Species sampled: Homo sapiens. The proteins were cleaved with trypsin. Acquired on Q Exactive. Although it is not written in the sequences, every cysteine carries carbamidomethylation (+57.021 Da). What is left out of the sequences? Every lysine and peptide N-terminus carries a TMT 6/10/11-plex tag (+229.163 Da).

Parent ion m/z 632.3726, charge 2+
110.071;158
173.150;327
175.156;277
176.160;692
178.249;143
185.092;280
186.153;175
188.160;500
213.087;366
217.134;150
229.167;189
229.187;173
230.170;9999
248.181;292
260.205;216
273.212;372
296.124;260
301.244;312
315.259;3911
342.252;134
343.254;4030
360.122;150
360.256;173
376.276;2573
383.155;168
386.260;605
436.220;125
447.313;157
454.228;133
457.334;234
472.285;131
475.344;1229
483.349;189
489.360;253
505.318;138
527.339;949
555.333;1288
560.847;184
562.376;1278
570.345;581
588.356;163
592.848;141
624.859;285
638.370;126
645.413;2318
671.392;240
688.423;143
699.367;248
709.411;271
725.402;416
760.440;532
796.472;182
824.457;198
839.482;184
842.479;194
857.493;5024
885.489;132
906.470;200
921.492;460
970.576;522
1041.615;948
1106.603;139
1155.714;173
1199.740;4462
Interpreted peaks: y(1) at 376.276, y(2) at 475.344, y(3) at 562.376, y(4) at 709.411, y(6) at 921.492, b(1) at 343.254, b(3) at 555.333, y(2)-H2O at 457.334, y(4)-CH4SO at 645.413, y(5)-CH4SO at 760.440, y(6)-CH4SO at 857.493, b(4)-CH4SO at 638.370, b(5)-CH4SO at 725.402, a(1) at 315.259, a(3) at 527.339, int(PDM[+15.9949]) at 360.122, intact tag at 230.170
Ranked matches:
#1 LPDM[+15.9949]SVK, probability 99%
Chemical formula: C50[13C]8H100N10[15N]2O16S | Share of listed intensity explained: 68% | Backbone bonds with an ion: 5 of 6 | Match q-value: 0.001 | Order taken from the database: P2-D3